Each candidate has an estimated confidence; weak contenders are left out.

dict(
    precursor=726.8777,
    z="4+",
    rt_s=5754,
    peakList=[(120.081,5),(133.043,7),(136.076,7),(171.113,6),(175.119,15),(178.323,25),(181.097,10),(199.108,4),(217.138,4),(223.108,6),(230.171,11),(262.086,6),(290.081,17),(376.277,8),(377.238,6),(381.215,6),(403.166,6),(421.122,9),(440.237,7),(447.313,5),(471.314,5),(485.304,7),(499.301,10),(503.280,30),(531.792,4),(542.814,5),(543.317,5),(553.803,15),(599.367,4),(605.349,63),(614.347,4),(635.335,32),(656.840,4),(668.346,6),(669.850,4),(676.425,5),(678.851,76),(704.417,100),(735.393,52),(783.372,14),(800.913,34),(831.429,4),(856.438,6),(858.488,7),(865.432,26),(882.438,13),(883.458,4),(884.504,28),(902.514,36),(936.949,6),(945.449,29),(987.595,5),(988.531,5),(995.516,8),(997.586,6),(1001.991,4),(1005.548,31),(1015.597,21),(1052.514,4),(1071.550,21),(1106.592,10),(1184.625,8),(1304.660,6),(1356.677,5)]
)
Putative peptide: [TMT6plex]-FIDVPTLC[Carbamidomethyl]EMLSYTPSSSK[TMT6plex]DR
Estimated confidence: very strong, 99%
Next best: none
PTMs: a TMT 6/10/11-plex tag on the N-terminus, carbamidomethylation on C8 and a TMT 6/10/11-plex tag on K19 | Molecular formula: C122[13C]8H208N28[15N]2O40S2 | Monoisotopic mass: 2903.4815 Da | Intensity explained: 76% | Order not fixed by the main ion series: I2-D3, P15-D20
Peaks accounted for:
ion	m/z
y1	175.119
y7	1005.548
y7^2	503.280
y8	1106.592
y8^2	553.803
y9^2	635.335
y10^2	678.851
y11^2	735.393
y12^2	800.913
y13^2	865.432
y14^2	945.449
y15^2	1001.991
y16^2	1052.514
b1	377.238
b3	605.349
b4	704.417
b6	902.514
b7	1015.597
y7-NH3	988.531
y10-H2O^2	669.850
b6-H2O	884.504
b7-H2O	997.586
a4	676.425
internal PT-CO	171.113
internal PT-H2O	181.097
internal PT	199.108
internal C[Carbamidomethyl]E-CO	262.086
internal C[Carbamidomethyl]E	290.081
internal LC[Carbamidomethyl]E	403.166
internal C[Carbamidomethyl]EM	421.122
immonium F	120.081
immonium C(cam)	133.043
immonium Y	136.076
tag ion	230.171

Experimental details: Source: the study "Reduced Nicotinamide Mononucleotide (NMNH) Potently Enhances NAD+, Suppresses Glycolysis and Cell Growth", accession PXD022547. Sample origin: Homo sapiens. The study tests whether reduced nicotinamide mononucleotide (NMNH) raises NAD+ and NADH more strongly than NMN and how it affects glycolysis, the TCA cycle and cell growth. Proteomics of human cultured cells treated with NMNH or control used TMT sixplex labelling, so each run holds a mix of conditions, apparently split into HPLC fractions. Conditions of this sample: material: cultured cells. Cleaved with trypsin. The instrument in this experiment was Orbitrap Fusion Lumos; ions were fragmented by HCD.